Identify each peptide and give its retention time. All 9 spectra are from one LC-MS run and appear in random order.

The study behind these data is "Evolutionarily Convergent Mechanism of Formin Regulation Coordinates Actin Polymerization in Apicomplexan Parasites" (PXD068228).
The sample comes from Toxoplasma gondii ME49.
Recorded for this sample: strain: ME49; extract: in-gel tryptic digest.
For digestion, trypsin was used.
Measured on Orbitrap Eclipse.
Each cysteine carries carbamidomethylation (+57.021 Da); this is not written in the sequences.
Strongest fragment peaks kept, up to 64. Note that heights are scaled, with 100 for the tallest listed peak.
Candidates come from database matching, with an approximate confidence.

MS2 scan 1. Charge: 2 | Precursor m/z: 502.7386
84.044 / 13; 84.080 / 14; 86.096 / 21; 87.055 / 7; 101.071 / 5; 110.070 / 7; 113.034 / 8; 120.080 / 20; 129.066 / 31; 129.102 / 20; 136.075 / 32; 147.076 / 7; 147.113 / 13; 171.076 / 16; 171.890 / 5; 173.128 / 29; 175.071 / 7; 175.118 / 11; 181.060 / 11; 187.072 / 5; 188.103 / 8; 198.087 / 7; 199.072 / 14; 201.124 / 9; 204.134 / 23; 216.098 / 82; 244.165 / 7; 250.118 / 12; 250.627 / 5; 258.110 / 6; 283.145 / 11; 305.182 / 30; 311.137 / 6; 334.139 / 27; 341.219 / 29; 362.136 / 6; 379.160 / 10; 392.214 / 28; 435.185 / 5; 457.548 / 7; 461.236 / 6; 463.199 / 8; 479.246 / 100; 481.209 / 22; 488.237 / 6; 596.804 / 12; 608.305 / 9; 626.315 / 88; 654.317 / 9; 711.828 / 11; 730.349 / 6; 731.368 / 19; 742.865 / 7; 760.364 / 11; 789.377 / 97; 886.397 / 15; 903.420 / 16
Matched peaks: {"y1 +K": 147.113, "y2 +G": 204.134, "y3 +T": 305.182, "y4 +S": 392.214, "y5 +S": 479.246, "y6 +F": 626.315, "y7 +Y": 789.377, "y8 +N": 903.420, "b2 +TN": 216.098, "b3 +Y": 379.160, "y1-H2O": 129.102, "y5-H2O": 461.236, "y6-H2O": 608.305, "y8-NH3": 886.397, "b2-H2O": 198.087, "b2-NH3": 199.072, "b3-NH3": 362.136, "a2": 188.103, "int SS-CO": 147.076, "int SS": 175.071, "int YF-CO": 283.145, "int YF": 311.137, "imm(K-NH3)": 84.080, "imm(N)": 87.055, "imm(F)": 120.080, "imm(Y)": 136.075}
Interpretation: TNYFSSTGK
Confidence: 99%
Could also be: n/a
Elution time: 20.8 minutes

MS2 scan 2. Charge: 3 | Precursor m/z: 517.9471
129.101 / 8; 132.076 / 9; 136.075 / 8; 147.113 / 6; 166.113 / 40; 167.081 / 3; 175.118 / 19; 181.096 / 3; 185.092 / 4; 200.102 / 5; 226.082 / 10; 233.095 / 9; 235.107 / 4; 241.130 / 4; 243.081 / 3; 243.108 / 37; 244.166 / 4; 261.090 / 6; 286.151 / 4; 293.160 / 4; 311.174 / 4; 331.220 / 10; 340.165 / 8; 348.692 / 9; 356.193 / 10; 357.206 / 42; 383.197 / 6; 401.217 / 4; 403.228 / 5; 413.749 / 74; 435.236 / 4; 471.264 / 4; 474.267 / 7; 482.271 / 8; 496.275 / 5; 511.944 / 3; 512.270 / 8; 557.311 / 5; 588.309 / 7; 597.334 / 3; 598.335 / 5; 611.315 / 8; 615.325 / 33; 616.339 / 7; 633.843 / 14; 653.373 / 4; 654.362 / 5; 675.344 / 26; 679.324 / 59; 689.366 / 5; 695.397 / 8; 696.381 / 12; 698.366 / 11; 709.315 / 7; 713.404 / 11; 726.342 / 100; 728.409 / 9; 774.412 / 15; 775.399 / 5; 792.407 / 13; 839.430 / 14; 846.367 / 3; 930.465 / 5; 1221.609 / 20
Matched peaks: {"y1 +R": 175.118, "y2 +R": 331.220, "y2++": 166.113, "y6": 713.404, "y6++": 357.206, "y7++ +I": 413.749, "y8++ +D": 471.264, "y11++ +PVE": 633.843, "y12++ +E": 698.366, "b2 +RE": 286.151, "b4 +PV": 482.271, "b5 +E": 611.315, "b6 +D": 726.342, "b7 +I": 839.430, "b11": 1221.609, "b12++ +R": 689.366, "y5-H2O": 598.335, "y6-H2O": 695.397, "y6-NH3": 696.381, "y6-NH3++": 348.692, "b6-NH3": 709.315, "p-H2O+++": 511.944, "p-NH3+++": 512.270}
Interpretation: REPVEDIPAVDRR
Confidence: 99%
Could also be: n/a
Probable co-eluting peptide: EMVSNALDR (2+, m/z 517.75): b2 261.090, y3 403.228, y4 474.267, y5 588.309, y6 675.344, y7 774.412
Elution time: 30.4 minutes

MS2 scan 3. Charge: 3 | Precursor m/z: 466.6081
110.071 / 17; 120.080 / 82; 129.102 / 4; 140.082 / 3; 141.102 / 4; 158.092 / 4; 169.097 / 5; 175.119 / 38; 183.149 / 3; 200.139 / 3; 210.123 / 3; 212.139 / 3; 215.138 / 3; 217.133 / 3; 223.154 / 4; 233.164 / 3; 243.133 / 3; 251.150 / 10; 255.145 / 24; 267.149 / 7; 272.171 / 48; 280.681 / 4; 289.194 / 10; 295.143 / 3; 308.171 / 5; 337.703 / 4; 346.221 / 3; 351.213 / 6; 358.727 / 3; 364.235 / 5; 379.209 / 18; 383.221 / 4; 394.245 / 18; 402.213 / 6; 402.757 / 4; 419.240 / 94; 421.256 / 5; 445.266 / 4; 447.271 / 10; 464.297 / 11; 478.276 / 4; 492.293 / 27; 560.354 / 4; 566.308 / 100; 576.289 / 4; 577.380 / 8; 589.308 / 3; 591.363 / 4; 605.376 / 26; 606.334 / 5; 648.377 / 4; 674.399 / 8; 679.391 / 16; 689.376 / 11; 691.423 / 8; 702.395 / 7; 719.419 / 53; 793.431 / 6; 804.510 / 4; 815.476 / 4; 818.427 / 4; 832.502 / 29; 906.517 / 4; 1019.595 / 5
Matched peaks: {"y1 +R": 175.119, "y2 +P": 272.171, "y3 +F": 419.240, "y3++": 210.123, "y4 +F": 566.308, "y5 +L": 679.391, "y6 +N": 793.431, "y7 +L": 906.517, "y8 +L": 1019.595, "b4": 379.209, "b5 +L": 492.293, "b6 +L": 605.376, "b7 +N": 719.419, "b8 +L": 832.502, "y1-NH3": 158.092, "y2-NH3": 255.145, "y3-NH3": 402.213, "b7-NH3": 702.395, "b8-NH3": 815.476, "a4": 351.213, "a5": 464.297, "a6": 577.380, "a7": 691.423, "a8": 804.510, "int IH-CO": 223.154, "int IH": 251.150, "int FF-CO": 267.149, "int FF": 295.143, "int GIH": 308.171, "int IHL": 364.235, "int GIHL": 421.256, "int HLLN": 478.276, "imm(H)": 110.071, "imm(F)": 120.080}
Interpretation: AGIHLLNLFFPR
Confidence: 99%
Could also be: n/a
Elution time: 97.1 minutes

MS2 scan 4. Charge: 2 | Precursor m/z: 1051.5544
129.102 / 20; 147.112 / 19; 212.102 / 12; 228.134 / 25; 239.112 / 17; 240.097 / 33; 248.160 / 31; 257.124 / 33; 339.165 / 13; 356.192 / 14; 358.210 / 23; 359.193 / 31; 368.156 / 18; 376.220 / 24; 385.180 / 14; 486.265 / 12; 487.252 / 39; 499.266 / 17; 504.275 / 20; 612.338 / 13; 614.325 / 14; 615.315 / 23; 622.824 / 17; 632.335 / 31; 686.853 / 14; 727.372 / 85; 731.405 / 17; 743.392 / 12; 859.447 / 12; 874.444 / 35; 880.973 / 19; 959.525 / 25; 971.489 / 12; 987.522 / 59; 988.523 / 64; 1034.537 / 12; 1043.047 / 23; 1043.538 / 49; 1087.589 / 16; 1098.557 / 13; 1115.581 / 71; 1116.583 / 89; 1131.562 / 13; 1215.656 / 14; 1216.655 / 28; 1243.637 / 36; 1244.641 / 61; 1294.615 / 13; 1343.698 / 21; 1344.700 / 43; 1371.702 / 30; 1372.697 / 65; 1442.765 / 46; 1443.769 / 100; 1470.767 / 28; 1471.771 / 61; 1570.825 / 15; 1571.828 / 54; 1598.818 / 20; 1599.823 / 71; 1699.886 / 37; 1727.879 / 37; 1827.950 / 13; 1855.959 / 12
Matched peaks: {"y1 +K": 147.112, "y2 +T": 248.160, "y3 +Q": 376.220, "y4 +Q": 504.275, "y5 +Q": 632.335, "y6 +V": 731.405, "b2 +VQ": 228.134, "b4 +DR": 499.266, "b5 +L": 612.338, "b6 +D": 727.372, "b7 +F": 874.444, "b8 +L": 987.522, "b9 +Q": 1115.581, "b10 +Q": 1243.637, "b11 +Q": 1371.702, "b12 +V": 1470.767, "b13 +Q": 1598.818, "y1-H2O": 129.102, "y3-H2O": 358.210, "y3-NH3": 359.193, "y4-H2O": 486.265, "y4-NH3": 487.252, "y5-H2O": 614.325, "y5-NH3": 615.315, "b9-NH3": 1098.557, "a8": 959.525, "a9": 1087.589, "a11": 1343.698, "a12": 1442.765, "a13": 1570.825, "p-NH3++": 1043.047, "int QQV": 356.192, "int QQQ": 385.180, "b8 13C": 988.523, "b9 13C": 1116.583}
Interpretation: VQDRLDFLQQQVQQQTK
Confidence: 99%
Could also be: n/a
Elution time: 63.3 minutes

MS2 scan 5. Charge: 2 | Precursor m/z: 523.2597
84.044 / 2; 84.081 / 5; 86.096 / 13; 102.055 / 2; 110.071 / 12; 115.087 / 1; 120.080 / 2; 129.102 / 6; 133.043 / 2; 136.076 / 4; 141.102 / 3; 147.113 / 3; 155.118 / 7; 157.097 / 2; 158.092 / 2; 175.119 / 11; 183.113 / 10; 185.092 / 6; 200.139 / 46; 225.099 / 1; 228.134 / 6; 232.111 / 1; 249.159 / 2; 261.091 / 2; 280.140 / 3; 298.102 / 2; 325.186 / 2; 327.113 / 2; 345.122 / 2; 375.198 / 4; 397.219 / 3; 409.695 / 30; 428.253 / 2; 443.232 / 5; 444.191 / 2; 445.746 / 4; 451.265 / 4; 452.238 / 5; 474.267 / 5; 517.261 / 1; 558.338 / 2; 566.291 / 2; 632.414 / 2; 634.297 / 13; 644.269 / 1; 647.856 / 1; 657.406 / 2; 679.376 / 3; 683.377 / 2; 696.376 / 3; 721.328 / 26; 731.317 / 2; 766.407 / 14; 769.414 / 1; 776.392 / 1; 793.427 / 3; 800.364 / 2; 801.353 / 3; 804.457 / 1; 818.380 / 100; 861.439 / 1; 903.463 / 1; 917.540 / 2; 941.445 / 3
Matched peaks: {"y1 +R": 175.119, "y3 +AE": 375.198, "y4 +V": 474.267, "y5 +C": 634.297, "y6 +S": 721.328, "y7 +P": 818.380, "y7++": 409.695, "b2 +NL": 228.134, "b3 +P": 325.186, "y1-NH3": 158.092, "y7-H2O": 800.364, "y7-NH3": 801.353, "a2": 200.139, "int PS-CO": 157.097, "int PS": 185.092, "int PSC-H2O": 327.113, "int PSC": 345.122, "int PSCV": 444.191, "int PSCVAE": 644.269, "imm(E-H2O)": 84.044, "imm(L/I)": 86.096, "imm(E)": 102.055, "imm(C(cam))": 133.043}
Interpretation: NLPSCVAER
Confidence: 99%
Could also be: n/a
Elution time: 23.7 minutes

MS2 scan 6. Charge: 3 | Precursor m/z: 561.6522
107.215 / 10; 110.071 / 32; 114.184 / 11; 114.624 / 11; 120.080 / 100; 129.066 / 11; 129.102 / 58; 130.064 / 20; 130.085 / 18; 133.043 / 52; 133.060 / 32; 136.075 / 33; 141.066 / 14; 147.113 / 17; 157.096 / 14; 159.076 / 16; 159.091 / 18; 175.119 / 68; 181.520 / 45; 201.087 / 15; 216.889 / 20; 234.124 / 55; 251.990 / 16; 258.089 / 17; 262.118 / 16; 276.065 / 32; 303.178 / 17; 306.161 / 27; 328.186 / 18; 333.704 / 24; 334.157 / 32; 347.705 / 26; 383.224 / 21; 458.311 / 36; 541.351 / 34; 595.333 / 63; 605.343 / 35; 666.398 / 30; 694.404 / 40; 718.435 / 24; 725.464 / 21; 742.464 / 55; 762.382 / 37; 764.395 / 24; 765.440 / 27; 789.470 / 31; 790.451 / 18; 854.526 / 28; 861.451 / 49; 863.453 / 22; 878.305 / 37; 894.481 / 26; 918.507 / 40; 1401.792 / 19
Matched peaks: {"y1 +R": 175.119, "y4 +GLL": 458.311, "y5 +M(+15.99)": 605.343, "y5++": 303.178, "y6 +L": 718.435, "y7 +A": 789.470, "y8 +E": 918.507, "b2 +GV": 157.096, "b6": 595.333, "b7 +V": 694.404, "b7++": 347.705, "b8 +A": 765.440, "b8++": 383.224, "b9 +E": 894.481, "y5-CH4SO": 541.351, "a2": 129.102}
Interpretation: GVRPGQVAEALM(+15.99)GLLR
Confidence: 99%
Could also be: n/a
Elution time: 87.5 minutes

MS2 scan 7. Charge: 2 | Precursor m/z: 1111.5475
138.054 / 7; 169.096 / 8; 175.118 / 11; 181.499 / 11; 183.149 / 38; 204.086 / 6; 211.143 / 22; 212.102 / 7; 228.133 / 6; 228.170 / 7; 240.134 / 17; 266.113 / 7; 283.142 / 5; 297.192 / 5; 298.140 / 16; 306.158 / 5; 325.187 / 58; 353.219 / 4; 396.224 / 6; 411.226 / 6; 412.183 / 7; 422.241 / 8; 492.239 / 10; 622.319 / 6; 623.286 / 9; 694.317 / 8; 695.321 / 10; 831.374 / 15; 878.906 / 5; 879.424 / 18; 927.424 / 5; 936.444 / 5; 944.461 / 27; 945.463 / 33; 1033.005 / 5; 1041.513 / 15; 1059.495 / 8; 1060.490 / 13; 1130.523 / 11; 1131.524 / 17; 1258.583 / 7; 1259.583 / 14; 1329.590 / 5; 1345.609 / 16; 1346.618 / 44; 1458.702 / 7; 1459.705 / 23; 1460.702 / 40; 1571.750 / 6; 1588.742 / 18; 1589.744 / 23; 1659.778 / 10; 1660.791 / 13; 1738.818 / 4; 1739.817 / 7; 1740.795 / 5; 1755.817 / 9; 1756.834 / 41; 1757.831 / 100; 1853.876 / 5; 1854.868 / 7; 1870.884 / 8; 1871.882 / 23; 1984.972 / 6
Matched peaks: {"y1 +R": 175.118, "y2 +M": 306.158, "y3 +W": 492.239, "y4 +M": 623.286, "y5 +A": 694.317, "y6 +H": 831.374, "y7 +I": 944.461, "y8 +D": 1059.495, "y9 +A": 1130.523, "y10 +Q": 1258.583, "y11 +S": 1345.609, "y12 +L": 1458.702, "y15 +PAE": 1755.817, "b3 +AAP": 240.134, "b4 +I": 353.219, "y7-NH3": 927.424, "y15-NH3": 1738.818, "y15-NH3 13C": 1739.817}
Interpretation: AAPINPAELSQADIHAMWMR
Confidence: 99%
Could also be: n/a
Elution time: 88.1 minutes

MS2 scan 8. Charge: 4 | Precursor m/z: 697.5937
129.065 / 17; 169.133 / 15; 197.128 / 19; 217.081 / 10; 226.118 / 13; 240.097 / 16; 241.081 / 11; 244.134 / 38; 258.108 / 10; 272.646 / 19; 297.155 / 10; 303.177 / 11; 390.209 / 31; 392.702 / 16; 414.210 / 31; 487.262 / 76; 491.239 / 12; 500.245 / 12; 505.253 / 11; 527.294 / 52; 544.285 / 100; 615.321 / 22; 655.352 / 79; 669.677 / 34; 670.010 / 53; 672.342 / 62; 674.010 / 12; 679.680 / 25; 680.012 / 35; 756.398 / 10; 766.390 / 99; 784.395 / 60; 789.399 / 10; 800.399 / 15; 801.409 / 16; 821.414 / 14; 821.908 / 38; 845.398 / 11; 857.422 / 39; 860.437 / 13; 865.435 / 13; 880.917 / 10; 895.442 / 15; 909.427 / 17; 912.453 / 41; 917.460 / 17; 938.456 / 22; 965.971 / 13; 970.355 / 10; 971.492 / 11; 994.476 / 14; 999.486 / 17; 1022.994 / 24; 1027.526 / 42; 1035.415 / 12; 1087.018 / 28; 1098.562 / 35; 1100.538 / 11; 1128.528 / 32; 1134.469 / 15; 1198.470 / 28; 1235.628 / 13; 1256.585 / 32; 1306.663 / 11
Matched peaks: {"y3 +AGR": 303.177, "y4 +S": 390.209, "y5 +P": 487.262, "y5++": 244.134, "y6 +G": 544.285, "y6++": 272.646, "y7 +A": 615.321, "y8 +G": 672.342, "y10 +GA": 800.399, "y11 +G": 857.422, "y13 +GL": 1027.526, "y14 +A": 1098.562, "y15 +H": 1235.628, "y16 +A": 1306.663, "y18++ +PQ": 766.390, "y21++ +SEQ": 938.456, "b3 +RQE": 414.210, "b4 +L": 527.294, "b5 +Q": 655.352, "b6 +E": 784.395, "b6++": 392.702, "b7 +Q": 912.453, "b8 +S": 999.486, "b8++": 500.245, "b9 +E": 1128.528, "b10 +Q": 1256.585, "b14++": 845.398, "b15++ +A": 880.917, "b16++ +G": 909.427, "b17++ +L": 965.971, "b18++ +G": 994.476, "b19++ +G": 1022.994, "b21++ +AG": 1087.018, "y19-H2O++": 821.414, "y19-NH3++": 821.908, "b8-H2O++": 491.239, "a6": 756.398, "a8": 971.492, "a9": 1100.538, "int AG": 129.065, "int SE": 217.081, "int QP": 226.118, "int QE-H2O": 240.097, "int QE": 258.108, "int PQA": 297.155, "int PQAHA": 505.253}
Interpretation: RQELQEQSEQPQAHAGLGGAGAGPSAGR
Confidence: 99%
Could also be: n/a
Elution time: 27.7 minutes

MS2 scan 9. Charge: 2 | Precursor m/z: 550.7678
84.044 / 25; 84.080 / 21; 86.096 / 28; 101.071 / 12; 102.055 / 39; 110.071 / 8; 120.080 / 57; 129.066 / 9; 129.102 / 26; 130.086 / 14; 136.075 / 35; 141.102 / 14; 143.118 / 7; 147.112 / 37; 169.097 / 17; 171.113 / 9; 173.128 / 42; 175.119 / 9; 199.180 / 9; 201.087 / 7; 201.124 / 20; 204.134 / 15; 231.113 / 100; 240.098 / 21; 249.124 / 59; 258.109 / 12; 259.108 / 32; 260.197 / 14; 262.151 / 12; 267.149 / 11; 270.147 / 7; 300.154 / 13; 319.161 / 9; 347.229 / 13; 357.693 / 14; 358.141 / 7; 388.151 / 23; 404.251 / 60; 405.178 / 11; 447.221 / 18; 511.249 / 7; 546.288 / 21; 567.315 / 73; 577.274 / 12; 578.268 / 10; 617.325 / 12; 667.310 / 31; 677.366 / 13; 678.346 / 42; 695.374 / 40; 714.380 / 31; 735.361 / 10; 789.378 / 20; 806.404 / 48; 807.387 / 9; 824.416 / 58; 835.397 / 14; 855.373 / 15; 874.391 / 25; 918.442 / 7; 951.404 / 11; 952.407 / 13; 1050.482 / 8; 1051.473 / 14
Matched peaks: {"y1 +K": 147.112, "y2 +I": 260.197, "y3 +S": 347.229, "y4 +G": 404.251, "y5 +Y": 567.315, "y6 +Q": 695.374, "y7 +E": 824.416, "y1-H2O": 129.102, "y1-NH3": 130.086, "y6-H2O": 677.366, "y6-NH3": 678.346, "y7-H2O": 806.404, "y7-NH3": 807.387, "b2-H2O": 259.108, "b3-H2O": 388.151, "a1": 102.055, "a2": 249.124, "int SI-CO": 173.128, "int SI": 201.124, "int EQ-H2O": 240.098, "int EQ": 258.109, "int FEQ": 405.178, "imm(E-H2O)": 84.044, "imm(K-NH3)": 84.080, "imm(L/I)": 86.096, "imm(Q)": 101.071, "imm(F)": 120.080, "imm(Y)": 136.075}
Interpretation: EFEQYGSIK
Confidence: 99%
Could also be: n/a
Elution time: 37.3 minutes